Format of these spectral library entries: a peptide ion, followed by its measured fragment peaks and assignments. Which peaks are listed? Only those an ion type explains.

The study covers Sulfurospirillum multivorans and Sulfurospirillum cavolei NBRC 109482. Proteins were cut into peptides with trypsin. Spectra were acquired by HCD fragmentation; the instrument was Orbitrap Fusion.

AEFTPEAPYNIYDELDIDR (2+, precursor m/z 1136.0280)
1) 120.081 : 33 = imm(F)
2) 136.076 : 15 = imm(Y)
3) 173.092 : 11 = a2
4) 175.119 : 19 = y1
5) 199.108 : 14 = internal TP
6) 201.087 : 40 = b2
7) 221.128 : 16 = internal FT-CO
8) 227.103 : 34 = internal PE
9) 231.113 : 6 = internal FT-H2O
10) 249.123 : 24 = internal FT
11) 279.097 : 7 = internal YD
12) 290.146 : 7 = y2
13) 298.140 : 56 = internal PEA
14) 348.155 : 24 = b3
15) 375.166 : 5 = internal PYN
16) 392.181 : 16 = internal IYD
17) 399.187 : 8 = internal TPEA
18) 403.230 : 18 = y3
19) 421.208 : 5 = a4
20) 431.193 : 8 = b4-H2O
21) 449.203 : 27 = b4
22) 475.220 : 5 = internal EFTP
23) 488.251 : 5 = internal PYNI
24) 518.257 : 14 = y4
25) 528.246 : 6 = b5-H2O
26) 631.341 : 6 = y5
27) 675.299 : 5 = b6
28) 718.342 : 5 = a7
29) 728.326 : 15 = b7-H2O
30) 746.338 : 9 = b7
31) 760.384 : 20 = y6
32) 763.364 : 13 = y12²⁺
33) 798.881 : 16 = y13²⁺
34) 875.411 : 12 = y7
35) 911.929 : 35 = y15²⁺
36) 912.430 : 49 = y15²⁺+i
37) 1038.475 : 47 = y8
38) 1151.556 : 15 = y9
39) 1265.602 : 13 = y10
40) 1525.718 : 100 = y12
41) 1596.755 : 16 = y13
42) 1822.849 : 30 = y15
Estimated confidence: 0.99

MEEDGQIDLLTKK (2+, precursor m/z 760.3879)
1) 104.053 : 8 = imm(M)
2) 129.102 : 67 = y1-H2O
3) 130.086 : 10 = y1-NH3
4) 147.113 : 26 = y1
5) 230.150 : 15 = internal TK
6) 233.096 : 85 = a2
7) 241.082 : 6 = internal EE-H2O
8) 259.092 : 9 = internal EE
9) 261.090 : 100 = b2
10) 275.208 : 19 = y2
11) 301.114 : 10 = internal DGQ
12) 342.203 : 6 = internal IDL
13) 376.256 : 37 = y3
14) 390.133 : 23 = b3
15) 430.157 : 8 = internal EDGQ
16) 489.340 : 21 = y4
17) 505.161 : 17 = b4
18) 508.312 : 11 = y9²⁺
19) 565.825 : 11 = y10²⁺
20) 602.425 : 34 = y5
21) 621.342 : 18 = y11-H2O²⁺
22) 630.347 : 27 = y11²⁺
23) 685.863 : 18 = y12-H2O²⁺
24) 690.241 : 9 = b6
25) 694.868 : 23 = y12²⁺
26) 717.452 : 45 = y6
27) 751.384 : 10 = p-H2O²⁺
28) 751.889 : 11 = p-H2O²⁺+i
29) 830.536 : 44 = y7
30) 918.353 : 7 = b8
31) 958.595 : 10 = y8
32) 1015.616 : 50 = y9
33) 1130.643 : 45 = y10
34) 1241.677 : 12 = y11-H2O
35) 1259.686 : 47 = y11
36) 1388.730 : 9 = y12
Estimated confidence: 0.99

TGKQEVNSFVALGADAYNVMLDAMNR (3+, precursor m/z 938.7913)
1) 120.081 : 12 = imm(F)
2) 136.076 : 11 = imm(Y)
3) 157.134 : 4 = internal AL-CO
4) 171.113 : 4 = internal VA
5) 175.119 : 7 = y1
6) 185.128 : 5 = internal AL
7) 186.124 : 5 = internal GK
8) 214.119 : 4 = internal VN
9) 235.108 : 5 = internal SF
10) 242.150 : 5 = internal ALG
11) 244.093 : 5 = internal GAD
12) 258.108 : 4 = internal QE
13) 272.135 : 3 = y2-NH3
14) 278.113 : 6 = internal YN
15) 289.162 : 9 = y2
16) 315.130 : 6 = internal GADA
17) 349.150 : 9 = internal NSF
18) 357.177 : 12 = internal QEV
19) 415.230 : 5 = b4
20) 420.202 : 9 = y3
21) 422.711 : 3 = b8²⁺
22) 448.219 : 7 = internal VNSF
23) 487.240 : 7 = b9-H2O²⁺
24) 491.240 : 40 = y4
25) 496.246 : 10 = b9²⁺
26) 544.273 : 8 = b5
27) 545.780 : 7 = b10²⁺
28) 572.785 : 4 = b11-NH3²⁺
29) 581.299 : 11 = b11²⁺
30) 606.267 : 41 = y5
31) 637.841 : 3 = b12²⁺
32) 643.342 : 14 = b6
33) 719.351 : 39 = y6
34) 757.386 : 6 = b7
35) 759.385 : 8 = b15²⁺
36) 844.417 : 7 = b8
37) 850.392 : 100 = y7
38) 949.460 : 33 = y8
39) 982.991 : 6 = b19²⁺
40) 991.486 : 15 = b9
41) 1046.474 : 4 = y9-NH3
42) 1063.503 : 54 = y9
43) 1090.553 : 16 = b10
44) 1161.590 : 21 = b11
45) 1226.567 : 37 = y10
46) 1274.675 : 9 = b12
47) 1297.604 : 16 = y11
48) 1412.631 : 19 = y12
49) 1483.667 : 6 = y13
50) 1540.690 : 21 = y14
51) 1724.812 : 4 = y16
Estimated confidence: 0.99

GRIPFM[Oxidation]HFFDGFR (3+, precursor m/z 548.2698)
1) 110.071 : 89 = imm(H)
2) 120.081 : 53 = imm(F)
3) 158.092 : 7 = y1-NH3
4) 175.119 : 25 = y1
5) 197.103 : 10 = b2-NH3
6) 214.130 : 9 = b2
7) 257.139 : 5 = internal HF-CO
8) 285.135 : 5 = internal HF
9) 299.219 : 6 = a3
10) 327.214 : 17 = b3
11) 359.689 : 10 = b6²⁺
12) 379.209 : 71 = y3
13) 428.218 : 21 = b7²⁺
14) 463.219 : 25 = y7²⁺
15) 494.236 : 25 = y4
16) 501.753 : 8 = b8²⁺
17) 526.937 : 98 = p-CH4SO³⁺
18) 543.341 : 24 = a5
19) 571.336 : 41 = b5
20) 624.278 : 4 = y5-NH3
21) 626.799 : 11 = y10-CH4SO²⁺
22) 632.802 : 5 = b10²⁺
23) 641.305 : 100 = y5
24) 654.373 : 54 = b6-CH4SO
25) 658.800 : 7 = y10²⁺
26) 718.371 : 41 = b6
27) 788.373 : 93 = y6
28) 791.433 : 10 = b7-CH4SO
29) 855.432 : 12 = b7
30) 925.432 : 27 = y7
Estimated confidence: 0.99

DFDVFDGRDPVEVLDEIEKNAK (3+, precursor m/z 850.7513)
1) 120.081 : 50 = imm(F)
2) 129.102 : 47 = y1-H2O
3) 130.086 : 16 = y1-NH3
4) 147.113 : 30 = y1
5) 201.123 : 25 = y2-NH3
6) 235.108 : 68 = a2
7) 263.103 : 31 = b2
8) 378.130 : 100 = b3
9) 460.288 : 17 = y4
10) 477.198 : 19 = b4
11) 589.331 : 17 = y5
12) 696.808 : 20 = b12²⁺
13) 702.414 : 17 = y6
14) 831.459 : 20 = y7
15) 906.481 : 28 = y16²⁺
16) 946.484 : 50 = y8
17) 963.994 : 18 = y17²⁺
18) 1037.527 : 64 = y18²⁺
19) 1059.570 : 28 = y9
20) 1067.443 : 19 = b9
21) 1087.064 : 18 = y19²⁺
22) 1144.576 : 25 = y20²⁺
23) 1392.610 : 22 = b12
Estimated confidence: 0.99

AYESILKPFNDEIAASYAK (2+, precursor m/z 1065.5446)
1) 129.102 : 22 = y1-H2O
2) 130.086 : 4 = y1-NH3
3) 136.076 : 13 = imm(Y)
4) 147.113 : 9 = y1
5) 200.139 : 3 = y2-H2O
6) 201.123 : 4 = y2-NH3
7) 207.113 : 12 = a2
8) 217.082 : 3 = internal ES
9) 218.150 : 12 = y2
10) 235.108 : 20 = b2
11) 242.186 : 11 = internal LK
12) 293.113 : 6 = internal YE
13) 312.156 : 5 = internal ESI-H2O
14) 330.166 : 5 = internal ESI
15) 362.134 : 3 = internal YES-H2O
16) 364.150 : 14 = b3
17) 380.145 : 4 = internal YES
18) 381.213 : 12 = y3
19) 433.172 : 36 = b4-H2O
20) 451.182 : 25 = b4
21) 468.245 : 14 = y4
22) 474.198 : 4 = internal PFND
23) 536.272 : 16 = a5
24) 539.283 : 11 = y5
25) 546.256 : 39 = b5-H2O
26) 564.267 : 21 = b5
27) 603.242 : 5 = internal PFNDE
28) 610.320 : 13 = y6
29) 649.356 : 4 = a6
30) 659.340 : 9 = b6-H2O
31) 663.321 : 4 = y12²⁺
32) 677.351 : 12 = b6
33) 704.344 : 4 = b12²⁺
34) 716.325 : 6 = internal PFNDEI
35) 723.405 : 7 = y7
36) 727.371 : 9 = y13²⁺
37) 783.912 : 5 = y14²⁺
38) 805.446 : 3 = b7
39) 852.446 : 6 = y8
40) 883.970 : 6 = y16²⁺
41) 1056.537 : 4 = p-H2O²⁺
42) 1057.035 : 6 = p-NH3²⁺
43) 1081.516 : 4 = y10
44) 1228.588 : 4 = y11
45) 1307.630 : 4 = y12-H2O
46) 1325.638 : 100 = y12
47) 1407.679 : 4 = b12
48) 1453.733 : 18 = y13
49) 1566.820 : 9 = y14
Estimated confidence: 0.99